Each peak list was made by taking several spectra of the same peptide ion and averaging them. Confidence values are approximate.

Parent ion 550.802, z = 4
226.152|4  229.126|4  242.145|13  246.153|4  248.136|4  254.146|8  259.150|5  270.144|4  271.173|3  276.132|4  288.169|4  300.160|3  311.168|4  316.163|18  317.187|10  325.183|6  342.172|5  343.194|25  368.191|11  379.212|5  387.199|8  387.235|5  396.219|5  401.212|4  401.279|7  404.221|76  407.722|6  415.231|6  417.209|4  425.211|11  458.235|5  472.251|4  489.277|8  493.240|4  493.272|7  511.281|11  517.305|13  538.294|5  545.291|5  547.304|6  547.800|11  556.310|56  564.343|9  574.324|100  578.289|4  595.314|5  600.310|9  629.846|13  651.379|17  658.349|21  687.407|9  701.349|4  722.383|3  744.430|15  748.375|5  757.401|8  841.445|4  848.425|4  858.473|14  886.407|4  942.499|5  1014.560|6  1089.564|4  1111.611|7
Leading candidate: AAVTPAFVGQFPGVNGLGISAAR
Match confidence: confident
Other possibilities: nothing close
Modified residues: none
Theoretical neutral mass: 2199.1800 Da
Matched intensity: 81%
Bond coverage: 16 of 22
Stretches of unproven order: A1-V3, P5-A6, G9-Q10, G13-V14, A22-R23
What each peak is: 246.153 = y2, 317.187 = y3, 404.221 = y4, 517.305 = y5, 574.324 = y6, 687.407 = y7, 744.430 = y8, 858.473 = y9, 1014.560 = y11, 1111.611 = y12, 556.310 = y12++, 629.846 = y13++, 722.383 = y15++, 242.145 = b3, 343.194 = b4, 511.281 = b6, 658.349 = b7, 942.499 = b10, 1089.564 = b11, 229.126 = y2-NH3, 300.160 = y3-NH3, 387.199 = y4-NH3, 841.445 = y9-NH3, 547.304 = y12-H2O++, 547.800 = y12-NH3++, 325.183 = b4-H2O, 493.272 = b6-H2O, 248.136 = int. QF-CO, 254.146 = int. PGV, 270.144 = int. TPA, 276.132 = int. QF, 316.163 = int. PAF, 342.172 = int. NGLG, 368.191 = int. PGVN, 401.212 = int. FPGV, 415.231 = int. PAFV, 417.209 = int. TPAF, 425.211 = int. PGVNG, 472.251 = int. PAFVG, 538.294 = int. PGVNGL, 600.310 = int. PAFVGQ

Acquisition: Organism(s): Zea mays. MS2 fragmentation method: CID.